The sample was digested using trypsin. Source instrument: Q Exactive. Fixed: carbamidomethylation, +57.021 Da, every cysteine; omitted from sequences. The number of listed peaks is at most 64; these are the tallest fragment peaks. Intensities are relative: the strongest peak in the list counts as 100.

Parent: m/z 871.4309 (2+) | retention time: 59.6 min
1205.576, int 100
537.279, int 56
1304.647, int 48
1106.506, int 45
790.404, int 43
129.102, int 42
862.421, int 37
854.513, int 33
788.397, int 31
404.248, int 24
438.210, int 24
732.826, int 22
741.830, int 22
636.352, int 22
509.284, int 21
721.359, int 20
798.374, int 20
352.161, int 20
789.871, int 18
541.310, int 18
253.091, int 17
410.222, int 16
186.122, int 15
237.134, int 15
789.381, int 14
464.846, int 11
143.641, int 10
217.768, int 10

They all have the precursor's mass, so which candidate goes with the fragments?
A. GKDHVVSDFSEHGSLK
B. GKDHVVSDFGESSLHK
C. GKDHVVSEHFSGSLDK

A, namely GKDHVVSDFSEHGSLK. The b and y ion matches total 12 for A, 9 for B and 9 for C.

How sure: 99%
Fragment ions: {"404.25": "y4", "541.31": "y5 +H", "1106.51": "y10", "1205.58": "y11 +V", "1304.65": "y12 +V", "721.36": "y13^2 +H", "186.12": "b2 +GK", "438.21": "b4 +DH", "537.28": "b5 +V", "636.35": "b6 +V", "741.83": "b14^2", "798.37": "b15^2 +L", "129.10": "y1-18", "732.83": "b14-18^2", "789.38": "b15-18^2", "789.87": "b15-17^2", "509.28": "a5", "862.42": "parent-18^2", "237.13": "HV internal", "253.09": "DH internal", "352.16": "DHV internal"}